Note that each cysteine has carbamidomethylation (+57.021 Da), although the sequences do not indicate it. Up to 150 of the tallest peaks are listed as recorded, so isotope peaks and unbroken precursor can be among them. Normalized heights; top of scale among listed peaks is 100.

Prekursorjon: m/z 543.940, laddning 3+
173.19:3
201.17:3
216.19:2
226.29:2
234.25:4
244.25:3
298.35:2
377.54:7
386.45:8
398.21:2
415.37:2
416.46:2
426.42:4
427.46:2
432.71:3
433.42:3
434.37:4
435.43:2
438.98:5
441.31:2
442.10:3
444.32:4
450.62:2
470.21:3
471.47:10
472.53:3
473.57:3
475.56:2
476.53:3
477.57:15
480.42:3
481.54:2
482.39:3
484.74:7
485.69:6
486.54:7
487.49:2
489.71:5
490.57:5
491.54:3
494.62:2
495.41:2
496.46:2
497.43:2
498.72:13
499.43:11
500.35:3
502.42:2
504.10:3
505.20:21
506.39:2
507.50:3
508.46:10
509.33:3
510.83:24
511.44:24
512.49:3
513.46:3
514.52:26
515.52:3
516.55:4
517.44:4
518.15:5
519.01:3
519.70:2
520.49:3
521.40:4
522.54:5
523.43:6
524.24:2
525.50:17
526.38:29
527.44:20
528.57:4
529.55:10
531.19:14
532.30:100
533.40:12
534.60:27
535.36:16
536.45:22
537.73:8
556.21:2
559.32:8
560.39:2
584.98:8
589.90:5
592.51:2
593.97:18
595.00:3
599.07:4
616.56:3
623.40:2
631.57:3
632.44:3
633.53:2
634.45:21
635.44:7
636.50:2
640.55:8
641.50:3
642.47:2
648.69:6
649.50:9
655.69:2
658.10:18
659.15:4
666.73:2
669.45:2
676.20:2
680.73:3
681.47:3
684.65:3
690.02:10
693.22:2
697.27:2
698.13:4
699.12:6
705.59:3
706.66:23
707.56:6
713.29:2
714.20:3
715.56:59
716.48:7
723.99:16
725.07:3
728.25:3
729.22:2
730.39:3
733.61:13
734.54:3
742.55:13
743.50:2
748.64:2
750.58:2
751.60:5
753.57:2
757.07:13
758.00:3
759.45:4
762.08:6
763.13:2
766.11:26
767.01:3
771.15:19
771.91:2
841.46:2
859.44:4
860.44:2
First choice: VTDKDGNEHTVTVSK
Probability: 99%
Modifications: none | Monoisotopic mass: 1628.8006 Da | Explained intensity: 24% | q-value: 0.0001
Explained peaks: {"201.17": "b2", "386.45": "y7^2+", "444.32": "b4", "477.57": "y13^3+", "498.72": "b9^2+ or y9-H2O^2+", "536.45": "y10^2+", "559.32": "b5", "560.39": "b5 isotope", "593.97": "y11^2+", "634.45": "y6", "635.44": "y6 isotope", "649.50": "b12^2+", "658.10": "y12^2+", "690.02": "b13-H2O^2+", "715.56": "y13^2+", "730.39": "b7", "742.55": "b14^2+", "766.11": "y14^2+", "859.44": "b8", "860.44": "b8 isotope"}

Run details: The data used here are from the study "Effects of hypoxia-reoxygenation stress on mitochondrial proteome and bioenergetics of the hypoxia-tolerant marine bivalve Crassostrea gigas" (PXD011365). The analysed material came from Magallana gigas. Experimental condition: material: gill mitochondria; extract: phosphoprotein-enriched mitochondrial proteins. Proteins were proteolysed with trypsin. Fragmentation = CID. Low-resolution MS/MS; allow 0.5 m/z on fragment masses.